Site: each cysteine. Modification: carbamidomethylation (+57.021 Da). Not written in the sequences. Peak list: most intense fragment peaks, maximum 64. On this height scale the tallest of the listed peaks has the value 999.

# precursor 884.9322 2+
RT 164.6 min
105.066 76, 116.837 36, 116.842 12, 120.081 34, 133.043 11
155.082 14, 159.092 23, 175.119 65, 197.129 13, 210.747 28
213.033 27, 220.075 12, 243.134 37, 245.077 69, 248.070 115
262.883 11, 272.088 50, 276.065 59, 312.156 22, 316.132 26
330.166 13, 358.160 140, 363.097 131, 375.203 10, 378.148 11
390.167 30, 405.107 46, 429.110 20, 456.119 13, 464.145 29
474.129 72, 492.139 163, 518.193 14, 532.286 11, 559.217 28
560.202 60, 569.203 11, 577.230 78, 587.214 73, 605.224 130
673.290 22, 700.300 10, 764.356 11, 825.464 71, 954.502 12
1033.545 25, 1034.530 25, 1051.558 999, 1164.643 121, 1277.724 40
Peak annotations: y1+ (175.119), y6+ (825.464), y7+ (954.502), y8+ (1051.558), y9+ (1164.643), y10+ (1277.724), b2+ (248.070), b3+ (363.097), b4+ (492.139), b5+ (605.224), y4-NH3+ (532.286), y8-H2O+ (1033.545), y8-NH3+ (1034.530), b4-H2O+ (474.129), b5-H2O+ (587.214), b6-H2O+ (700.300), a2+ (220.075), a4+ (464.145), a5+ (577.230), int EL (243.134), int DE (245.077), int CD (276.065), int DEL (358.160), int LNF (375.203), int PEY (390.167), int CDE (405.107), int CDEL (518.193), int PEYLNF (764.356), imm(F) (120.081), imm(C(cam)) (133.043)
Match: SCDELIPEYLNFIR
P(correct): 0.99
Formula: C79H121N19O25S | Precursor mass error: -0.2 ppm | Share of listed intensity explained: 84% | Bonds covered: 8 of 13 | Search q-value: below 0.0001 | From protein: Heat shock protein HSP 90-beta (HSP90AB1, P08238) | Residues: 365-378 | Organism: Homo sapiens | Observed mass: 1767.850 Da

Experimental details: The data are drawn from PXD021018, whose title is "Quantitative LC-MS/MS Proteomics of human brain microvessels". organism=Homo sapiens. The sample: material: brain microvessels; extract: tryptic peptides (FASP). Protein digestion was performed with trypsin. The instrument was Q Exactive HF, and the fragmentation method was HCD.